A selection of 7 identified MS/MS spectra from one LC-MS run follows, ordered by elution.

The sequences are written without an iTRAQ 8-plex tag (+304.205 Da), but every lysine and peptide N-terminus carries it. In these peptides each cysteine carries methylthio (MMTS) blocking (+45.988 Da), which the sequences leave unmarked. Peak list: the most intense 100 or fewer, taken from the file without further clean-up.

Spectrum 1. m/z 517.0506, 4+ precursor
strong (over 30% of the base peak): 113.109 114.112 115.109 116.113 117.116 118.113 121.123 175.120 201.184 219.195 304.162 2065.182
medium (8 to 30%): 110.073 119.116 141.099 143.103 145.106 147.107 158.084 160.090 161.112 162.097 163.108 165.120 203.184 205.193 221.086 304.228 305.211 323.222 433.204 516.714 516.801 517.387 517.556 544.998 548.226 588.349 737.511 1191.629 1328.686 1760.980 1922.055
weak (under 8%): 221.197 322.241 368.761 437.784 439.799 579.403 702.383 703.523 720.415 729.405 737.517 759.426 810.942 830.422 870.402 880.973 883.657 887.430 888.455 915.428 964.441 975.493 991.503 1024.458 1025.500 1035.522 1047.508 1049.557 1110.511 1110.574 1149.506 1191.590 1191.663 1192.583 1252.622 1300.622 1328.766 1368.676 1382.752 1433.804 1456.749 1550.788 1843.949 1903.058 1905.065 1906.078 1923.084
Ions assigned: 175.120 is y1 +R, 304.162 is y2 +E, 433.204 is y3 +E, 548.226 is y4 +D, 1191.629 is y8, 1328.686 is y9 +H, 737.511 is b1 +K, 437.784 is b2(2+) +H, 544.998 is b7(3+), 2065.182 is prec, 110.073 is H immonium, 305.211 is tag ion, 113.109 is reporter, 114.112 is reporter, 115.109 is reporter, 116.113 is reporter, 117.116 is reporter, 118.113 is reporter, 119.116 is reporter
ID: KHGGPKDEER [high]
Share of listed intensity explained: 49%
Cleavages seen: 6 of 9

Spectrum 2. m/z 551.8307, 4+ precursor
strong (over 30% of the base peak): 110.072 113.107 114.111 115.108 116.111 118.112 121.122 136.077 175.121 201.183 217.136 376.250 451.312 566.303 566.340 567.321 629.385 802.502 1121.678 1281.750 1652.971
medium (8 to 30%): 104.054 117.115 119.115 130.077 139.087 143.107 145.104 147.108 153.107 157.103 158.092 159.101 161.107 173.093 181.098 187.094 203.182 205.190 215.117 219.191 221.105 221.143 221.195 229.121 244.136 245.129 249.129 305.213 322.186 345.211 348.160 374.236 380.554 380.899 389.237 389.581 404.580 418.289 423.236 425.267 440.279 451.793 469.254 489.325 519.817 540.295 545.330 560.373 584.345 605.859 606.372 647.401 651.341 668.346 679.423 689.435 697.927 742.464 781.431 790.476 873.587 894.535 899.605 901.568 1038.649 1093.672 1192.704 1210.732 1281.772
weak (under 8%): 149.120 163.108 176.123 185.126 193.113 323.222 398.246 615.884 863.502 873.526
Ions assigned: 451.312 is y1 +K, 566.340 is y2 +D, 679.423 is y3 +L, 345.211 is b3(2+) +RLD, 802.502 is b4 +L, 901.568 is b5 +V, 519.817 is b6(2+) +H, 605.859 is b8(2+) +TA, 1281.750 is b9 +A, 697.927 is b10(2+) +L, 1192.704 is b8-H2O, 104.054 is M immonium, 110.072 is H immonium, 113.107 is reporter, 114.111 is reporter, 115.108 is reporter, 116.111 is reporter, 117.115 is reporter, 118.112 is reporter, 119.115 is reporter, 121.122 is reporter
ID: RLDLVHTAALMLDK [high]
Share of listed intensity explained: 38%
Cleavages seen: 10 of 13

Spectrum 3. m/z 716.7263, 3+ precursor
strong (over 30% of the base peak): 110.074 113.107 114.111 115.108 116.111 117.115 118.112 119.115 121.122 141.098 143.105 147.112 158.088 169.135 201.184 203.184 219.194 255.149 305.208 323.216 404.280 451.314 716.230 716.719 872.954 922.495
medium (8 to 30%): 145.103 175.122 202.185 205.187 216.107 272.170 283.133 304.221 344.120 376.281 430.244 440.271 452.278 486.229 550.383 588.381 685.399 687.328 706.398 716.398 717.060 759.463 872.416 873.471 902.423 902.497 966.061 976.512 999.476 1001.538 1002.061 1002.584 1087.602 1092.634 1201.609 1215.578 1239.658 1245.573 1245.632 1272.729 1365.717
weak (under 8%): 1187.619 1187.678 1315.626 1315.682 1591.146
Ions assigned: 175.122 is y1 +R, 272.170 is y2 +P, 430.244 is y4 +AS, 1245.573 is y11, 872.954 is y15(2+), 404.280 is b1 +V, 255.149 is y2-NH3, 999.476 is y9-H2O, 376.281 is a1, 113.107 is reporter, 114.111 is reporter, 115.108 is reporter, 116.111 is reporter, 117.115 is reporter, 118.112 is reporter, 119.115 is reporter, 121.122 is reporter
ID: VPVFRPMDLMVEASPR [fairly high]
Share of listed intensity explained: 39%
Cleavages seen: 5 of 15

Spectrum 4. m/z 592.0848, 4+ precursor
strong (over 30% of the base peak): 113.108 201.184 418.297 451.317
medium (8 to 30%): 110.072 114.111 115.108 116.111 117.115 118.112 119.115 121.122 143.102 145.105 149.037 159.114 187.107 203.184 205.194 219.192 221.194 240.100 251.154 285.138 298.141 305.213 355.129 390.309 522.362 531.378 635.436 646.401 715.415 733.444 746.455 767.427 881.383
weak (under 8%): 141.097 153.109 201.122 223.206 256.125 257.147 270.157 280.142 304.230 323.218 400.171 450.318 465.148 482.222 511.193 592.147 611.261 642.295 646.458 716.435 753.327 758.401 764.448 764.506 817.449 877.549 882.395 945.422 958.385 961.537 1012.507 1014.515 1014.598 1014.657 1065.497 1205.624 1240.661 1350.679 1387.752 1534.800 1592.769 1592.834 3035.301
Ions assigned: 451.317 is y1 +K, 522.362 is y2 +A, 635.436 is y3 +I, 877.549 is y5 +LE, 767.427 is y10(2+), 418.297 is b1 +L, 531.378 is b2 +L, 646.401 is b3 +D, 733.444 is b4 +S, 961.537 is b6 +VE, 746.455 is y4-H2O, 1387.752 is y9-NH3, 758.401 is y10-H2O(2+), 715.415 is b4-H2O, 390.309 is a1, 187.107 is SV internal, 110.072 is H immonium, 305.213 is tag ion, 113.108 is reporter, 114.111 is reporter, 115.108 is reporter, 116.111 is reporter, 117.115 is reporter, 118.112 is reporter, 119.115 is reporter, 121.122 is reporter
ID: LLDSVEQDFHLEIAK [high]
Share of listed intensity explained: 57%
Cleavages seen: 10 of 14

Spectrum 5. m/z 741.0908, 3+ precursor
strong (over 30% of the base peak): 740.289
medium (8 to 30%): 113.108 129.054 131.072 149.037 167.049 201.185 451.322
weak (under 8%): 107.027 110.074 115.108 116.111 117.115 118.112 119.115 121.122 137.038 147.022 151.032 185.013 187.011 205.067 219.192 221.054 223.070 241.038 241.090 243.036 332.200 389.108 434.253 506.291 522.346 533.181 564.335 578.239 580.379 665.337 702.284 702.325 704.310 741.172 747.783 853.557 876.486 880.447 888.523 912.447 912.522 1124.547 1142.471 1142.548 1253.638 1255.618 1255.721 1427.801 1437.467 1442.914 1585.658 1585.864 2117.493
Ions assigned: 451.322 is y1 +K, 522.346 is y2 +A, 853.557 is y5 +FAL, 434.253 is b1 +E, 912.447 is b5, 1142.548 is b7 +TE, 1255.618 is b8 +L, 1124.547 is b7-H2O, 113.108 is reporter, 115.108 is reporter, 116.111 is reporter, 117.115 is reporter, 118.112 is reporter, 119.115 is reporter, 121.122 is reporter
ID: ESYVETELIFALAK [fairly high]
Share of listed intensity explained: 20%
Cleavages seen: 7 of 13

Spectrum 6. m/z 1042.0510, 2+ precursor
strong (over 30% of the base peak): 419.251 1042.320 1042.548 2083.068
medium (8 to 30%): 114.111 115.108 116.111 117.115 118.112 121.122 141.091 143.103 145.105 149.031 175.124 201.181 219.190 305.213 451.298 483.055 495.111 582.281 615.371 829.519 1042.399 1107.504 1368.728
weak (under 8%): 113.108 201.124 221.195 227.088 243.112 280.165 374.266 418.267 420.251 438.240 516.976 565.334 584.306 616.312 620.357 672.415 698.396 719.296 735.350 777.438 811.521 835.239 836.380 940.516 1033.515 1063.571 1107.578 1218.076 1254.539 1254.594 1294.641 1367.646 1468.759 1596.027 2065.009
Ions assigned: 836.380 is y6, 1107.504 is y9 +SLA, 1254.594 is y10 +F, 1367.646 is y11 +I, 419.251 is b1 +N, 615.371 is b3 +PV, 829.519 is b5 +TI, 1033.515 is prec-NH3(2+), 305.213 is tag ion, 113.108 is reporter, 114.111 is reporter, 115.108 is reporter, 116.111 is reporter, 117.115 is reporter, 118.112 is reporter, 121.122 is reporter, 420.251 is b1 isotope
ID: NPVTIFSLATNEMWR [fairly high]
Share of listed intensity explained: 33%
Cleavages seen: 6 of 14

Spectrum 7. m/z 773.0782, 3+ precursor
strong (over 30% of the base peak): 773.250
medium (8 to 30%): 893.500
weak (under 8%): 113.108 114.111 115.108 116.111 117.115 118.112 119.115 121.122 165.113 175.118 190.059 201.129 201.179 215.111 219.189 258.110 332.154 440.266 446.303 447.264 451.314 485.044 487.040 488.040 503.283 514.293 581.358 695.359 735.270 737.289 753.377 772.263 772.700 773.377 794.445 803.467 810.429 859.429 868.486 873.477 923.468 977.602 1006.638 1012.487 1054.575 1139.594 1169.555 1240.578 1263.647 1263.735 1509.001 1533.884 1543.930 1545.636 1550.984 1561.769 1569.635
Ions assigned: 175.118 is y1 +R, 503.283 is y5, 753.377 is y7 +SY, 1169.555 is y11, 1240.578 is y12 +A, 695.359 is b4, 794.445 is b5 +V, 893.500 is b6 +V, 113.108 is reporter, 114.111 is reporter, 115.108 is reporter, 116.111 is reporter, 117.115 is reporter, 118.112 is reporter, 119.115 is reporter, 121.122 is reporter
ID: FEGGVVIAADMLGSYGSLAR [fairly high]
Share of listed intensity explained: 22%
Cleavages seen: 8 of 19

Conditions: Sample source (organism): Homo sapiens. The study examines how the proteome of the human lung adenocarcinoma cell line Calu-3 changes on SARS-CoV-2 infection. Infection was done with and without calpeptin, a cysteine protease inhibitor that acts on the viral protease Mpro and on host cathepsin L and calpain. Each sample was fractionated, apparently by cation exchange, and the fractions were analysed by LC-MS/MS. The sample: strain: Calu-3; material: cells. Protein digestion was performed with trypsin. Spectrometer: TripleTOF 5600.